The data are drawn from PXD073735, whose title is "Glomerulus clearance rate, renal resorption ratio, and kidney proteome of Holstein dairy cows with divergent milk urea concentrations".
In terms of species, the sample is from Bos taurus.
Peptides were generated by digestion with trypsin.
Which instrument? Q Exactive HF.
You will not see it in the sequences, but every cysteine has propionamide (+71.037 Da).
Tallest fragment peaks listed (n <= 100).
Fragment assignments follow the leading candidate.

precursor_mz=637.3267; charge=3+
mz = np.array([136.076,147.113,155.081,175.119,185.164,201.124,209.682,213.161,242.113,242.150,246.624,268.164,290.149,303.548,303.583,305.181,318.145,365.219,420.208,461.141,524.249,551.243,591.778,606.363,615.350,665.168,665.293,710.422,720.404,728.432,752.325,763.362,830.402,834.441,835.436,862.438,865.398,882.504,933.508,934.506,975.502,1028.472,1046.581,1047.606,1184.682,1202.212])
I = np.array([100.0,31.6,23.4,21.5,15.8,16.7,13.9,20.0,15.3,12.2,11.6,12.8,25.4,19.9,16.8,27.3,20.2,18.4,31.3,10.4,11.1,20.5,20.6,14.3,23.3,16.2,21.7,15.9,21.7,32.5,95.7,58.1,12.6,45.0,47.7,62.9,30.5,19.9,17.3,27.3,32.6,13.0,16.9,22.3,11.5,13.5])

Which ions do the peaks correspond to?
| m/z | ion |
|---|---|
| 136.076 | immonium Y |
| 147.113 | y1 |
| 155.081 | internal PG |
| 201.124 | internal IS |
| 242.113 | b3 |
| 268.164 | internal PGI |
| 305.181 | y3 |
| 318.145 | internal PGY |
| 420.208 | y4 |
| 551.243 | y5 |
| 591.778 | y11²⁺ |
| 615.350 | b6 |
| 665.293 | y6 |
| 710.422 | b7-H2O |
| 728.432 | b7 |
| 752.325 | y7 |
| 865.398 | y8 |
| 882.504 | b9 |
| 1028.472 | y9 |

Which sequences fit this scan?
1. SPGIIFIPGYISNMN[Deamidated]GTK [0.99]

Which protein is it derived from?
Palmitoyl-protein thioesterase ABHD10, mitochondrial (ABHD10, Q5E9H9), residues 75 to 92.

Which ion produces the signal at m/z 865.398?
The signal at m/z 865.398 is annotated y8: the last 8 residues (ISNMNGTK), charge 1+.